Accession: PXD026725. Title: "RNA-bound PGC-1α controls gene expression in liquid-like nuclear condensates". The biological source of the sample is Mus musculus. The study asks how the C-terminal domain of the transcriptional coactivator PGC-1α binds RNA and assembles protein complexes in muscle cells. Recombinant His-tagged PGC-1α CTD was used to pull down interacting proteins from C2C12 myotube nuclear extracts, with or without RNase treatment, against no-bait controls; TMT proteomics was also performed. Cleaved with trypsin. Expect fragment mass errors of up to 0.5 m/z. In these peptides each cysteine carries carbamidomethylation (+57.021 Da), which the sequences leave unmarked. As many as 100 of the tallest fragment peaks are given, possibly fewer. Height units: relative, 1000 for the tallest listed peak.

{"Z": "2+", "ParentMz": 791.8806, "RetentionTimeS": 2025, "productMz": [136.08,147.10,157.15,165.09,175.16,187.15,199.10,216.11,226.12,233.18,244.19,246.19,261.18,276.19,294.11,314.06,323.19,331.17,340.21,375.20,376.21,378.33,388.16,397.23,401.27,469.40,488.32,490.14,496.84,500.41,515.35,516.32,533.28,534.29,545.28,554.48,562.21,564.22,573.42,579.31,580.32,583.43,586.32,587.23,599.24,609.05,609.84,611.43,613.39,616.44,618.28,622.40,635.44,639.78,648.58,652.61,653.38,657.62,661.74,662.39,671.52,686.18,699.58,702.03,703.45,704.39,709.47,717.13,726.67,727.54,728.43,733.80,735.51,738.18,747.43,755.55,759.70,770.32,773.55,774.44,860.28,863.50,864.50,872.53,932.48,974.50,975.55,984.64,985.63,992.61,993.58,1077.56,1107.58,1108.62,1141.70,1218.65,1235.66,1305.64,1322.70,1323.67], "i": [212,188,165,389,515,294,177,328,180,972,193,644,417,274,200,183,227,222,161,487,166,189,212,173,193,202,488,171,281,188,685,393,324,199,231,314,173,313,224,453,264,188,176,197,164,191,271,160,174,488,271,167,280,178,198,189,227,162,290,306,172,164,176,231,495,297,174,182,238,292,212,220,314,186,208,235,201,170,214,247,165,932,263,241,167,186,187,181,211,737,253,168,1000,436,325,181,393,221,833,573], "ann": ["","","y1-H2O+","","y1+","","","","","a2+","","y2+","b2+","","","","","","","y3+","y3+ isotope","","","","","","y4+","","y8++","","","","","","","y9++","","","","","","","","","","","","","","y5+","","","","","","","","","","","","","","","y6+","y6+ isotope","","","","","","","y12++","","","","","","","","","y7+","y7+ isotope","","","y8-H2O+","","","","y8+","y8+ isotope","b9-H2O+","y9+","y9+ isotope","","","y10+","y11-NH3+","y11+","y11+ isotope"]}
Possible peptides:
- LFSQDECSKIEAR | 0.99
Modifications: only the fixed ones
Formula: C66H107N19O24S
Precursor mass error: +0.6 ppm
Bonds covered: 12 of 12
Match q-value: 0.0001
Organism: Mus musculus
Observed mass: 1581.747 Da
Order not fixed by the main ion series: none